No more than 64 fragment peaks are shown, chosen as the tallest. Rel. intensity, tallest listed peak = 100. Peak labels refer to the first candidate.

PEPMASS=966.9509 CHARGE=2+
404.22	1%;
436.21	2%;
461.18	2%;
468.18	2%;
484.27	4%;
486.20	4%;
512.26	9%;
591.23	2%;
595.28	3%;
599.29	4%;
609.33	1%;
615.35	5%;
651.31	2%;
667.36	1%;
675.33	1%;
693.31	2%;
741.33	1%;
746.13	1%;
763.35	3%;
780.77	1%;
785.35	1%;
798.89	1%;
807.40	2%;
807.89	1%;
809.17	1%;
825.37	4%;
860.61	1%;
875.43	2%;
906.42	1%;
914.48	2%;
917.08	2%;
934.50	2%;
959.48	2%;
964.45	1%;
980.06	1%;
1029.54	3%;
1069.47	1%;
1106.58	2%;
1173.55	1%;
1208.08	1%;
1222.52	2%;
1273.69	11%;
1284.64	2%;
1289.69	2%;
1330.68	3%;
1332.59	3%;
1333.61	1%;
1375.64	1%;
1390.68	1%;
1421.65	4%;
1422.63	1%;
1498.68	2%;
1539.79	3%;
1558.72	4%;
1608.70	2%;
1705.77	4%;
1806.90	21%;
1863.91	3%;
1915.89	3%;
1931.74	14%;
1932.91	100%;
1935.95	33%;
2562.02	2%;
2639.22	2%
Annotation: y12 at 1421.65 | y13 +H at 1558.72 | y14 +F at 1705.77 | b4 at 512.26 | a4 at 484.27 | prec at 1932.91
Peptide: LNFHPSYNVNRPSIC(cam)D
Probability correct: 0.60
Not ruled out: anything else, probability 0.40

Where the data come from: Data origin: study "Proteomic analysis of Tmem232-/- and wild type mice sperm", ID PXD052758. Sample source (organism): Mus musculus. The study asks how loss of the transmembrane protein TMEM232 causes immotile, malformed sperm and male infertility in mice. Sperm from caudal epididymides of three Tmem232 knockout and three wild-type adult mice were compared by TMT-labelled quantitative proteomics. The sample: material: sperm from caudal epididymis; time: 8 weeks old; multiplexed genotypes: Tmem232 knockout and wild type. Proteins were proteolysed with trypsin. The peptides were measured on timsTOF Pro. Charge deconvolution was applied to those fragments whose charge was readable.